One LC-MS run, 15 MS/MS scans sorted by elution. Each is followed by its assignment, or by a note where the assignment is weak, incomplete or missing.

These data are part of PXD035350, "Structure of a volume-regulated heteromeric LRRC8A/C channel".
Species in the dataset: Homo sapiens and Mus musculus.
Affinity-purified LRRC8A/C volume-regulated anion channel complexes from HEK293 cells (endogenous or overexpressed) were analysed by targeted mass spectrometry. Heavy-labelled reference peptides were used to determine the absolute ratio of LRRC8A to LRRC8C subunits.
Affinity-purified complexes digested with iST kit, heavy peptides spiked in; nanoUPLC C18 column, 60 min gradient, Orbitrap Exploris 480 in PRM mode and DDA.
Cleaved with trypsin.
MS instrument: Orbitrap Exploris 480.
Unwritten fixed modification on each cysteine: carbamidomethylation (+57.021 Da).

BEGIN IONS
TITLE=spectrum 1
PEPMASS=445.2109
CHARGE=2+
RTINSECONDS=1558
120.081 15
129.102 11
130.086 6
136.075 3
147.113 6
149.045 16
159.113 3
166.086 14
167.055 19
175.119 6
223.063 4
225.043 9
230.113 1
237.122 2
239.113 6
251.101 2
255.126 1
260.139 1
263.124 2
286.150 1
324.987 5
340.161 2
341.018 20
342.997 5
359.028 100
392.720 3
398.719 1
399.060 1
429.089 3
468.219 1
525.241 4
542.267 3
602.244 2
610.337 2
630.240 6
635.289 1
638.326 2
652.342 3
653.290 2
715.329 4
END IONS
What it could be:
1. THTQGQAF - probable, 95%
Calculated mass: 888.4090 Da
Share of listed intensity explained: 16%
Peak assignments:
- 120.081: F immonium
- 166.086: y1
- 237.122: y2
- 239.113: b2
- 263.124: b5(2+)
- 340.161: b3
- 468.219: b4
- 525.241: b5
- 635.289: b6-18

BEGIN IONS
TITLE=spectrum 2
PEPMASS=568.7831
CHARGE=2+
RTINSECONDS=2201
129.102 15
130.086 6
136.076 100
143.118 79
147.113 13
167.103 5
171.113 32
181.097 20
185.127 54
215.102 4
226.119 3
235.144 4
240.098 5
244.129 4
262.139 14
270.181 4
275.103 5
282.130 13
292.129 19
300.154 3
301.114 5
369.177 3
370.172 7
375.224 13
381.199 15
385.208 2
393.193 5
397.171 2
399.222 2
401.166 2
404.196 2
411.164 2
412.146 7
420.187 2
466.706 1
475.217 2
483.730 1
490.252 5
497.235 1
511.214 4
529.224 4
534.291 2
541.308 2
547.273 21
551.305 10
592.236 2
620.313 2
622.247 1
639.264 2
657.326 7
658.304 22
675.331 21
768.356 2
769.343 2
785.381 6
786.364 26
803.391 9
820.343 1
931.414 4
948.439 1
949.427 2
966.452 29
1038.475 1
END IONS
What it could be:
1. AVYQQGDLDK - confident, 99%
Calculated mass: 1135.5510 Da
Share of listed intensity explained: 69%
Peak assignments:
- 129.102: y1-18
- 130.086: y1-17
- 136.076: Y immonium
- 143.118: a2
- 147.113: y1
- 171.113: b2
- 244.129: y2-18
- 262.139: y2
- 292.129: internal-YQ
- 301.114: internal-QGD
- 375.224: y3
- 393.193: y7-18(2+)
- 401.166: internal-GDLD
- 420.187: internal-YQQ
- 475.217: y8-17(2+)
- 483.730: y8(2+)
- 490.252: y4
- 547.273: y5
- 657.326: y6-18
- 658.304: y6-17
- 675.331: y6
- 785.381: y7-18
- 786.364: y7-17
- 803.391: y7
- 948.439: y8-18
- 949.427: y8-17
- 966.452: y8

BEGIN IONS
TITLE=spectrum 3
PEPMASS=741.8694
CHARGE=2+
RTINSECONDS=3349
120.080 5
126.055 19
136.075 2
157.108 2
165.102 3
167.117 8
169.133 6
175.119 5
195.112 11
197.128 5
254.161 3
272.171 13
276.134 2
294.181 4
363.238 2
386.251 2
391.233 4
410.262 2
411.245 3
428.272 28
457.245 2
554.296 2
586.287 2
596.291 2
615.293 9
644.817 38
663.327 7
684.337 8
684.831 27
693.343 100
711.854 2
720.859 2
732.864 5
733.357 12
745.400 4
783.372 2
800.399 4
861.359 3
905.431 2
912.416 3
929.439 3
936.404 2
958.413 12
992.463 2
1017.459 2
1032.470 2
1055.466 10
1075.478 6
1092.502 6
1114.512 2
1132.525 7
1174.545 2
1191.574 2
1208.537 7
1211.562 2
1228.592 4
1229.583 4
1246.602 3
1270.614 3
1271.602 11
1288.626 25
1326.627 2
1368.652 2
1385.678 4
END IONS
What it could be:
1. PPPVYEEQDRPR - confident, 99%
Calculated mass: 1481.7263 Da
Share of listed intensity explained: 78%
Species: Homo sapiens
Peak assignments:
- 136.075: Y immonium
- 157.108: y1-18
- 167.117: a2
- 169.133: internal-PV-28
- 175.119: y1
- 195.112: b2
- 197.128: internal-PV
- 254.161: y2-18
- 272.171: y2
- 294.181: internal-PPV
- 363.238: a4
- 391.233: b4
- 410.262: y3-18
- 411.245: y3-17
- 428.272: y3
- 457.245: internal-PPVY
- 554.296: b5
- 586.287: internal-PPVYE
- 596.291: y9(2+)
- 644.817: y10(2+)
- 684.337: y11-18(2+)
- 684.831: y11-17(2+)
- 693.343: y11(2+)
- 732.864: p-18(2+)
- 733.357: p-17(2+)
- 783.372: y6-17
- 800.399: y6
- 912.416: y7-17
- 929.439: y7
- 1055.466: b9
- 1075.478: y8-17
- 1092.502: y8
- 1174.545: y9-17
- 1191.574: y9
- 1211.562: b10
- 1270.614: y10-18
- 1271.602: y10-17
- 1288.626: y10
- 1368.652: y11-17
- 1385.678: y11

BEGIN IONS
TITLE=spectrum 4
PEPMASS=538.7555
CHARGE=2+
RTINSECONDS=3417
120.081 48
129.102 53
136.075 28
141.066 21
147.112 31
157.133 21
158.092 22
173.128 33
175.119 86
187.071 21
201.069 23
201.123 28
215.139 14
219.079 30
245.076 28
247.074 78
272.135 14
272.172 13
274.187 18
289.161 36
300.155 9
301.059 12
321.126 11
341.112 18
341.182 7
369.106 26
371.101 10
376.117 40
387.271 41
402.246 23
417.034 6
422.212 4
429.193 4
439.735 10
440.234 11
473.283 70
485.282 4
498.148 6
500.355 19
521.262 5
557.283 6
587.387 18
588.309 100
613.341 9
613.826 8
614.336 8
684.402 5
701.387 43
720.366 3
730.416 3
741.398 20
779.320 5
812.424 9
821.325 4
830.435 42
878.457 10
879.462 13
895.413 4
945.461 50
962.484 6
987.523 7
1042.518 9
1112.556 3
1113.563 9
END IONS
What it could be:
1. MDEIDAIGGR - confident, 99%
Calculated mass: 1075.4968 Da
Share of listed intensity explained: 51%
Species: Homo sapiens
Peak assignments:
- 158.092: y1-17
- 175.119: y1
- 187.071: internal-DA
- 219.079: a2
- 245.076: internal-DE
- 247.074: b2
- 272.135: y3-17
- 289.161: y3
- 300.155: internal-IDA
- 376.117: b3
- 402.246: y4
- 473.283: y5
- 588.309: y6
- 701.387: y7
- 812.424: y8-18
- 830.435: y8
- 945.461: y9

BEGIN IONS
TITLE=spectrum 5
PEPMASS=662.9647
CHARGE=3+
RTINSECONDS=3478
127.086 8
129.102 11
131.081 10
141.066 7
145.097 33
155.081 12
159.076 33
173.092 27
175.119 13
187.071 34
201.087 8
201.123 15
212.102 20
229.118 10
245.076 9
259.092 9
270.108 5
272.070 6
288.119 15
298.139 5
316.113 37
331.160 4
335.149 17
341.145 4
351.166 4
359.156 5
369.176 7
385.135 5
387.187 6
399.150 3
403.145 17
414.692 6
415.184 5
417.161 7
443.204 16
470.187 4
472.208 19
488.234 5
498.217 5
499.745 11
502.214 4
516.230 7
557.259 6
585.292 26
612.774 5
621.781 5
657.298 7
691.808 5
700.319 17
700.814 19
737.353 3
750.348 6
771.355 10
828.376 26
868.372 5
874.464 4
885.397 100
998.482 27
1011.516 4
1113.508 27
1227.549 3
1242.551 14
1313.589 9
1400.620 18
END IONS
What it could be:
1. ATGEEVSAEDLGGADLHCR - confident, 99%
Calculated mass: 1985.8749 Da
Share of listed intensity explained: 90%
Peak assignments:
- 131.081: internal-TG-28
- 141.066: internal-TG-18
- 145.097: a2
- 155.081: b2-18
- 159.076: internal-TG
- 173.092: b2
- 175.119: y1
- 187.071: internal-GE
- 201.087: internal-AE
- 201.123: internal-EV-28
- 212.102: b3-18
- 229.118: internal-EV
- 245.076: internal-ED
- 259.092: internal-EE
- 270.108: internal-TGE-18
- 288.119: internal-TGE
- 316.113: internal-GEE
- 331.160: a4
- 335.149: y2
- 341.145: b4-18
- 359.156: b4
- 387.187: internal-EVSA
- 403.145: internal-SAED
- 414.692: y7(2+)
- 415.184: internal-GEEV
- 417.161: internal-TGEE
- 443.204: y8(2+)
- 470.187: b5-18
- 472.208: y3
- 499.745: y9(2+)
- 557.259: y10(2+)
- 585.292: y4
- 612.774: y11-18(2+)
- 621.781: y11(2+)
- 657.298: y12(2+)
- 691.808: y13-18(2+)
- 700.319: y5
- 700.814: y13(2+)
- 750.348: y14(2+)
- 771.355: y6
- 828.376: y7
- 868.372: y8-17
- 885.397: y8
- 998.482: y9
- 1113.508: y10
- 1242.551: y11
- 1313.589: y12
- 1400.620: y13

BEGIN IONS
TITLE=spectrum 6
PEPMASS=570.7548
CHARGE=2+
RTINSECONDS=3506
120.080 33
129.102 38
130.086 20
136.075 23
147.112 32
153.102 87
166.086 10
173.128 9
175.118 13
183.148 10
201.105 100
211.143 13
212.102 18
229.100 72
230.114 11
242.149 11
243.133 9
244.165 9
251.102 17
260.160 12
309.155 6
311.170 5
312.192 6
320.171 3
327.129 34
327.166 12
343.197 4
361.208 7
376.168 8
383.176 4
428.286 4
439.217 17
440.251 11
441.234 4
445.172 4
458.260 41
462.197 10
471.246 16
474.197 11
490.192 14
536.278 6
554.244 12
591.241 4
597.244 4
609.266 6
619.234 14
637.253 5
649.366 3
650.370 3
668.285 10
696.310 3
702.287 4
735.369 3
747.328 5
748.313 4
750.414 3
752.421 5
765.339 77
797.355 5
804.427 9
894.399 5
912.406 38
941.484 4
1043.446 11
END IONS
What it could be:
1. PMFPNDYEK - confident, 99%
Calculated mass: 1139.4957 Da
Share of listed intensity explained: 60%
Peak assignments:
- 120.080: F immonium
- 129.102: y1-18
- 130.086: y1-17
- 136.075: Y immonium
- 147.112: y1
- 201.105: a2
- 212.102: internal-PN
- 229.100: b2
- 327.129: internal-PND
- 376.168: b3
- 383.176: y6(2+)
- 439.217: y3
- 474.197: internal-FPND
- 490.192: internal-PNDY
- 554.244: y4
- 619.234: internal-PNDYE
- 668.285: y5
- 702.287: b6
- 747.328: y6-18
- 748.313: y6-17
- 765.339: y6
- 894.399: y7-18
- 912.406: y7
- 1043.446: y8

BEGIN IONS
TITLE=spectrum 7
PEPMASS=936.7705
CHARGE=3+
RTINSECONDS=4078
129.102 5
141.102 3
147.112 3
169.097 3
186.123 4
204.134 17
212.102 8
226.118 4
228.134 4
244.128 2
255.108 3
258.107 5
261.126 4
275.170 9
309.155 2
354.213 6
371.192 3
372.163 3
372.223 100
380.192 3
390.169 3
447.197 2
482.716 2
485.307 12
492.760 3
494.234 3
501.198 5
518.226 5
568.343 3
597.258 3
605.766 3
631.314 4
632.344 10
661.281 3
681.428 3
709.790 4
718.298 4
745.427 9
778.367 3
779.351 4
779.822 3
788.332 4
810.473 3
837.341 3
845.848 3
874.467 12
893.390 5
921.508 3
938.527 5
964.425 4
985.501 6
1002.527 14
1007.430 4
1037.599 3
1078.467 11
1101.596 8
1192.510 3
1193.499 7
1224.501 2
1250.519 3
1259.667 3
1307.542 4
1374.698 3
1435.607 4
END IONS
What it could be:
1. GGPPGQFHDNAN[Deamidated]GGQNGTVQEIM[Oxidation]IPAGK - confident, 99%
Calculated mass: 2807.2933 Da
Share of listed intensity explained: 86%
Peak assignments:
- 129.102: y1-18
- 141.102: internal-PA-28
- 147.112: y1
- 169.097: internal-PA
- 186.123: y2-18
- 204.134: y2
- 212.102: b3
- 226.118: internal-PAG
- 228.134: internal-VQ
- 258.107: internal-QE
- 261.126: internal-IM[Oxidation]
- 275.170: y3
- 309.155: b4
- 354.213: y4-18
- 371.192: internal-QEI
- 372.223: y4
- 380.192: internal-PPGQ
- 390.169: internal-EIM[Oxidation]
- 447.197: b9(2+)
- 485.307: y5
- 492.760: y9-18(2+)
- 494.234: b6
- 518.226: internal-QEIM[Oxidation]
- 568.343: y6-64
- 597.258: b12(2+)
- 632.344: y6
- 681.428: y7-64
- 709.790: b15-17(2+)
- 718.298: b15(2+)
- 745.427: y7
- 778.367: b8
- 810.473: y8-64
- 845.848: b18-17(2+)
- 874.467: y8
- 893.390: b9
- 938.527: y9-64
- 985.501: y9-17
- 1002.527: y9
- 1007.430: b10
- 1037.599: y10-64
- 1078.467: b11
- 1101.596: y10
- 1193.499: b12
- 1250.519: b13
- 1259.667: y12
- 1307.542: b14
- 1435.607: b15

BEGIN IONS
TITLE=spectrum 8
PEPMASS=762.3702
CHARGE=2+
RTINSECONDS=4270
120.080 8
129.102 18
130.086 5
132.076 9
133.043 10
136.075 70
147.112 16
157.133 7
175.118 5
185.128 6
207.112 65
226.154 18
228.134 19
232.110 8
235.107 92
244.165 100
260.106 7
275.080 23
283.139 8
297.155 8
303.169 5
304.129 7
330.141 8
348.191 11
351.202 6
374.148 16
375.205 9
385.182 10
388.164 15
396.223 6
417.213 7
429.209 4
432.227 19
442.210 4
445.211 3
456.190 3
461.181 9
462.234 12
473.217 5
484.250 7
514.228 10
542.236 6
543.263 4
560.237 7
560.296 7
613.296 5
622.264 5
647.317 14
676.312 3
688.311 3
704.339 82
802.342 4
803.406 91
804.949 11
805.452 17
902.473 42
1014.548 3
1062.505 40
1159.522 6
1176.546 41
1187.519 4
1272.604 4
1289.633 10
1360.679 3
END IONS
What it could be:
1. YALNCVVGSQGMPK - confident, 99%
Calculated mass: 1522.7272 Da
Share of listed intensity explained: 83%
Peak assignments:
- 129.102: y1-18
- 130.086: y1-17
- 133.043: C(cam) immonium
- 136.075: Y immonium
- 147.112: y1
- 157.133: internal-AL-28
- 185.128: internal-AL
- 207.112: a2
- 226.154: y2-18
- 228.134: internal-LN
- 232.110: internal-CV-28
- 235.107: b2
- 244.165: y2
- 260.106: internal-CV
- 275.080: internal-NC
- 330.141: internal-GSQG
- 348.191: b3
- 374.148: internal-NCV
- 375.205: y3
- 388.164: internal-LNC
- 432.227: y4
- 445.211: b4-17
- 462.234: b4
- 473.217: internal-NCVV
- 543.263: y5-17
- 622.264: b5
- 647.317: y6
- 704.339: y7
- 803.406: y8
- 902.473: y9
- 1062.505: y10
- 1159.522: y11-17
- 1176.546: y11
- 1272.604: y12-17
- 1289.633: y12
- 1360.679: y13

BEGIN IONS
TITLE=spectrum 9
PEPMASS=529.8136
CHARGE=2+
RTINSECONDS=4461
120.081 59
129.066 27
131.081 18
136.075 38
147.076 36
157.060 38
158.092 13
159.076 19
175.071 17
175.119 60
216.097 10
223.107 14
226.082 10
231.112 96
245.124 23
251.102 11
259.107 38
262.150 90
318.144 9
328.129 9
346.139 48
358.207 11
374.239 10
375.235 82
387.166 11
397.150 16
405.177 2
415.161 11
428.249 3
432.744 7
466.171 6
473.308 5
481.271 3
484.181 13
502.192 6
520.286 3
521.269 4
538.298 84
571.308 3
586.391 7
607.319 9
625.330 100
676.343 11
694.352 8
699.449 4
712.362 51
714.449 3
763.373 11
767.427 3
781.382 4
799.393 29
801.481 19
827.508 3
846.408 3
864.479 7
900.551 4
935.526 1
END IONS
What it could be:
1. SAVSQLVNLK - probable, 90%
Calculated mass: 1057.6132 Da
Share of listed intensity explained: 7%
Species: Homo sapiens
Peak assignments:
- 131.081: a2
- 159.076: b2
- 374.239: y3
- 473.308: y4
- 586.391: y5
- 714.449: y6
- 801.481: y7
- 900.551: y8

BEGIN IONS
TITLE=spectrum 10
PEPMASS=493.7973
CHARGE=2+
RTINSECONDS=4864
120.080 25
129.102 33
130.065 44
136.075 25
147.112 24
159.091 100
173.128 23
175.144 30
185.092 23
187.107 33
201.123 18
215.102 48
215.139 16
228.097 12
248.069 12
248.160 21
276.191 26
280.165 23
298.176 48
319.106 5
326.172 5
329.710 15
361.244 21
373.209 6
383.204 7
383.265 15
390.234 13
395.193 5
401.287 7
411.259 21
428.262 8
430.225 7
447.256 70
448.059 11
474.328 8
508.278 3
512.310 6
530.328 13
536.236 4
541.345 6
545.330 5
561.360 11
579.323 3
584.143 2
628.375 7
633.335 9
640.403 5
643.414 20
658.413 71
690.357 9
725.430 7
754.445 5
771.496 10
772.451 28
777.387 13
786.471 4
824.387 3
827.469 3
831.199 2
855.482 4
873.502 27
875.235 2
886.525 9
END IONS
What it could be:
1. VDIPSIITK via the M+1 peak - probable, 90%
Calculated mass: 984.5855 Da
Share of listed intensity explained: 37%
Peak assignments:
- 129.102: y1-18
- 147.112: y1
- 187.107: a2
- 215.102: b2
- 248.160: y2
- 280.165: internal-IPS-18
- 298.176: internal-IPS
- 326.172: internal-DIP
- 329.710: y6(2+)
- 361.244: y3
- 411.259: internal-IPSI
- 474.328: y4
- 512.310: internal-PSIIT
- 561.360: y5
- 640.403: y6-18
- 658.413: y6
- 771.496: y7
- 886.525: y8

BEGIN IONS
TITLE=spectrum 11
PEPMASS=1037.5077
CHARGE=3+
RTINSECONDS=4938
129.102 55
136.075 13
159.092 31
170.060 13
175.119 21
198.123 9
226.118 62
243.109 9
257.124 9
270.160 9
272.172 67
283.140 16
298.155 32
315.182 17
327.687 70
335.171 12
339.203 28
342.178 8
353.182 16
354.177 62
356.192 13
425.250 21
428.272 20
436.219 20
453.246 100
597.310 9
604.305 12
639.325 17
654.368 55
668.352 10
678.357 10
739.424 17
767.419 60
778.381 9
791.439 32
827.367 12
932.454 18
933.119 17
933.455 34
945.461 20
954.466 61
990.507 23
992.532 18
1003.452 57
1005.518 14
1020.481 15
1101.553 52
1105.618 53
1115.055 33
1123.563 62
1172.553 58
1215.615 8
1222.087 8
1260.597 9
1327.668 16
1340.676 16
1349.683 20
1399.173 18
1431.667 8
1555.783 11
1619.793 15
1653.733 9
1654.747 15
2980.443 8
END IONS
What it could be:
1. KWPQGAVPQLPPSAPATSEMTTT[Phospho]PERPR - possible, 50%
2. KWPQGAVPQLPPSAPATS[Phospho]EMTTTPERPR - unlikely, 20%
3. KWPQGAVPQLPPSAPATSEMT[Phospho]TTPERPR - unlikely, 5%
4. KWPQGAVPQLPPSAPAT[Phospho]SEMTTTPERPR - unlikely, 5%
Localization is not certain.
Species: Homo sapiens
Peak assignments, taking the likeliest candidate:
- 159.092: W immonium
- 175.119: y1
- 198.123: internal-PQ-28
- 226.118: internal-PQ
- 257.124: internal-QGA
- 272.172: y2
- 283.140: internal-PQG
- 298.155: b2-17
- 315.182: b2
- 327.687: y5(2+)
- 339.203: internal-PQL
- 353.182: internal-PPSA
- 354.177: internal-PQGA
- 356.192: internal-QGAV
- 428.272: y3
- 453.246: internal-PQGAV
- 597.310: b5
- 654.368: y5
- 668.352: b6
- 739.424: a7
- 767.419: b7
- 778.381: y14-98(2+)
- 827.367: y14(2+)
- 954.466: y18-98(2+)
- 992.532: b9
- 1003.452: y18(2+)
- 1105.618: b10
- 1123.563: y21-98(2+)
- 1172.553: y21(2+)
- 1222.087: y22(2+)
- 1349.683: y26-98(2+)
- 1653.733: y14
- 1654.747: y14 13C

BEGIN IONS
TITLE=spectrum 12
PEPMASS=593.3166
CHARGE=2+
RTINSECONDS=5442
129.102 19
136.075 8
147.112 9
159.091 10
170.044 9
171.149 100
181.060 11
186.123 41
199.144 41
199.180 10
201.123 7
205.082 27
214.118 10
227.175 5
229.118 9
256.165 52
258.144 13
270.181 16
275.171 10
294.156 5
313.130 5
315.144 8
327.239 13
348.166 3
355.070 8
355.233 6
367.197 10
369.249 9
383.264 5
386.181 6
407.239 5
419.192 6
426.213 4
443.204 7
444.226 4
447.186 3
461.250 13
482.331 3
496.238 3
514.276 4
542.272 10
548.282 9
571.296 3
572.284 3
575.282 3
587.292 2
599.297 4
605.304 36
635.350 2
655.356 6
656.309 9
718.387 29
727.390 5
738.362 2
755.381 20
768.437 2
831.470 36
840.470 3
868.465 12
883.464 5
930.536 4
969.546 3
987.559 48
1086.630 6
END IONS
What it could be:
1. NVTFHGVLLDA - likely, 70%
Peak assignments:
- 186.123: a2
- 205.082: y2
- 214.118: b2
- 444.226: b4-18
- 571.296: a5
- 599.297: b5
- 656.309: b6
- 727.390: a7
- 738.362: b7-17
- 755.381: b7
- 840.470: a8
- 868.465: b8

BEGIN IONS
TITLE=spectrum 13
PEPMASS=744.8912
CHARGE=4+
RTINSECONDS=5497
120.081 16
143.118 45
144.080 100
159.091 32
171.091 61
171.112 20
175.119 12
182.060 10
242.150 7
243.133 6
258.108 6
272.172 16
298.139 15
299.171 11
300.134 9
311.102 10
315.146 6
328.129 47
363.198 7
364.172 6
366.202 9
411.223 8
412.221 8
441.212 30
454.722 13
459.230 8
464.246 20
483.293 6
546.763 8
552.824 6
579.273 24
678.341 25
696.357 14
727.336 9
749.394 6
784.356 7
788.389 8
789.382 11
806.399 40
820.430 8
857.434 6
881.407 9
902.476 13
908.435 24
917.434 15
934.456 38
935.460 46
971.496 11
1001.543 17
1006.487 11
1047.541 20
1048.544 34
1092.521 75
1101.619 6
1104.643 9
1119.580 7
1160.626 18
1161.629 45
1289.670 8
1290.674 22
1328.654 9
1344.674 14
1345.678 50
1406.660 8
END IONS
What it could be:
1. GLQPAPGLSKPLPSQVWQPSPDTWHPR - probable, 90%
Calculated mass: 2975.5406 Da
Share of listed intensity explained: 27%
Species: Homo sapiens
Peak assignments:
- 143.118: a2
- 159.091: W immonium
- 171.112: b2
- 175.119: y1
- 272.172: y2
- 299.171: b3
- 412.221: internal-PSQV
- 454.722: y7(2+)
- 483.293: internal-PGLSK
- 546.763: y9(2+)
- 678.341: y5-18
- 696.357: y5
- 908.435: y7
- 1092.521: y9
- 1344.674: b25-17(2+)
- 1406.660: y11

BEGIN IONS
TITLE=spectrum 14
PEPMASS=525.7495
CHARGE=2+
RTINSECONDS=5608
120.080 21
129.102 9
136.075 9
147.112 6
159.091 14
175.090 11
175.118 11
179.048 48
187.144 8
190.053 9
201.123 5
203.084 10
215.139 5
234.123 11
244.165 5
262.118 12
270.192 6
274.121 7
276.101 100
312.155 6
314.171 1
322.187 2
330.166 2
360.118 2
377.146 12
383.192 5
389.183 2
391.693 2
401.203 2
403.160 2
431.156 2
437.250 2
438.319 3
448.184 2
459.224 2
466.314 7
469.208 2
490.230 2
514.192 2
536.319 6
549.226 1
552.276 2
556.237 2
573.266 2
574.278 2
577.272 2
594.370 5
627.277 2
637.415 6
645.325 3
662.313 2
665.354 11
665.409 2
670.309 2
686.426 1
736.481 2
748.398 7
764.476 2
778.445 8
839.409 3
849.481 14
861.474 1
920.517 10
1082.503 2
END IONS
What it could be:
1. NFDLTAIPC - confident, 99%
Calculated mass: 1049.4852 Da
Share of listed intensity explained: 51%
Peak assignments:
- 120.080: F immonium
- 179.048: y1
- 187.144: internal-LT-28
- 215.139: internal-LT
- 234.123: a2
- 262.118: b2
- 276.101: y2
- 312.155: internal-DLT-18
- 330.166: internal-DLT
- 360.118: b3-17
- 377.146: b3
- 389.183: y3
- 401.203: internal-DLTA
- 490.230: b4
- 573.266: b5-18
- 662.313: b6

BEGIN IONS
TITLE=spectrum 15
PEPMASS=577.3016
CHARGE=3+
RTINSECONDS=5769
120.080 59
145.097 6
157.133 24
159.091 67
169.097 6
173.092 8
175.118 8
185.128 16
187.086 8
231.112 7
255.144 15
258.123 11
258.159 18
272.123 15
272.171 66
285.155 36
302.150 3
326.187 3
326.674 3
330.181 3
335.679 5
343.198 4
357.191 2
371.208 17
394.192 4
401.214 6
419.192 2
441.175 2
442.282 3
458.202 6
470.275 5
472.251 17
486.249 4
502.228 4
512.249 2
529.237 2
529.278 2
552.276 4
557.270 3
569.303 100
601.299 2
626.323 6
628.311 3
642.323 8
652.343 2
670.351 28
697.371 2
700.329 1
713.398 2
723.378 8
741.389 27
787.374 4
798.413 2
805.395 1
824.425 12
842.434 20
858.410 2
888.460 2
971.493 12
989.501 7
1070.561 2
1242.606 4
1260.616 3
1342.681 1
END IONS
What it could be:
1. LAWVGDVFTATPAEPR - confident, 99%
Calculated mass: 1728.8835 Da
Share of listed intensity explained: 88%
Species: Homo sapiens
Peak assignments:
- 120.080: F immonium
- 145.097: internal-TA-28
- 157.133: a2
- 159.091: W immonium
- 169.097: internal-PA
- 173.092: internal-TA
- 175.118: y1
- 185.128: b2
- 255.144: y2-17
- 258.123: internal-AW
- 272.123: internal-VGD
- 272.171: y2
- 285.155: y5(2+)
- 326.674: y6-18(2+)
- 335.679: y6(2+)
- 357.191: internal-AWV
- 371.208: b3
- 401.214: y3
- 419.192: internal-GDVF
- 442.282: a4
- 458.202: internal-WVGD
- 470.275: b4
- 472.251: y4
- 486.249: y9-18(2+)
- 552.276: y5-17
- 569.303: y5
- 642.323: b6
- 652.343: y6-18
- 670.351: y6
- 713.398: a7
- 723.378: b7-18
- 741.389: b7
- 824.425: y8-18
- 842.434: y8
- 888.460: b8
- 971.493: b9-18
- 989.501: b9
- 1070.561: y10-18
- 1242.606: y12-18
- 1260.616: y12